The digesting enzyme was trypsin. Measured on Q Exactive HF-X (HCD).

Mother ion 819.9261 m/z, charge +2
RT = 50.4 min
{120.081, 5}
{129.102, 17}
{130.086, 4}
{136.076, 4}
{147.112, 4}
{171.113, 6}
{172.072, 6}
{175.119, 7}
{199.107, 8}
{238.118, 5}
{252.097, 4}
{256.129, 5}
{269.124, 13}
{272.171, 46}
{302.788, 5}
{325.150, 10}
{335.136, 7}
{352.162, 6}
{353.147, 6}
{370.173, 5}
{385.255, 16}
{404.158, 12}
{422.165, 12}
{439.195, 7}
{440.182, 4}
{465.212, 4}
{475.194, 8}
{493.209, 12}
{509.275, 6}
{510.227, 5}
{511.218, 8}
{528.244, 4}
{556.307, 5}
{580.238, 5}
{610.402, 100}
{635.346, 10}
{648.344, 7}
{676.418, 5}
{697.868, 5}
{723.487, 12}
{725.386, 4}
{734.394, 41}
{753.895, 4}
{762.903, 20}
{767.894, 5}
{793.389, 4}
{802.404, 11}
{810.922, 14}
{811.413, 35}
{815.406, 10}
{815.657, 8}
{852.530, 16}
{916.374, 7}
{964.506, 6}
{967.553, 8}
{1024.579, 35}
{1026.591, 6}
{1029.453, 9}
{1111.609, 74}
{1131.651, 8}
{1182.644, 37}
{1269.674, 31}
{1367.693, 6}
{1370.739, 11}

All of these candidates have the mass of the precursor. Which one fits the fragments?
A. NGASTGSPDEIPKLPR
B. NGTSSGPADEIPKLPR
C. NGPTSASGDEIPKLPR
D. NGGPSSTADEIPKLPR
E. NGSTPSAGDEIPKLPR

Option: C; peptide: NGPTSASGDEIPKLPR.

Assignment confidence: high
Peak assignments: y1 175.119 | y2 272.171 | y3 385.255 | y5 610.402 | y6 723.487 | y7 852.530 | y8 967.553 | y9 1024.579 | y10 1111.609 | y10^2 556.307 | y11 1182.644 | y12 1269.674 | y12^2 635.346 | y13 1370.739 | y14^2 734.394 | y15^2 762.903 | b2 172.072 | b3 269.124 | b4 370.173 | b6 528.244 | b10 916.374 | b11 1029.453 | b14 1367.693 | y14-H2O^2 725.386 | y15-H2O^2 753.895 | b3-NH3 252.097 | b4-H2O 352.162 | b4-NH3 353.147 | b5-H2O 439.195 | b5-NH3 440.182 | b6-H2O 510.227 | b6-NH3 511.218 | precursor-H2O^2 810.922 | precursor-NH3^2 811.413 | int. PT-CO 171.113 | int. PT 199.107 | int. GPT-H2O 238.118 | int. GPT 256.129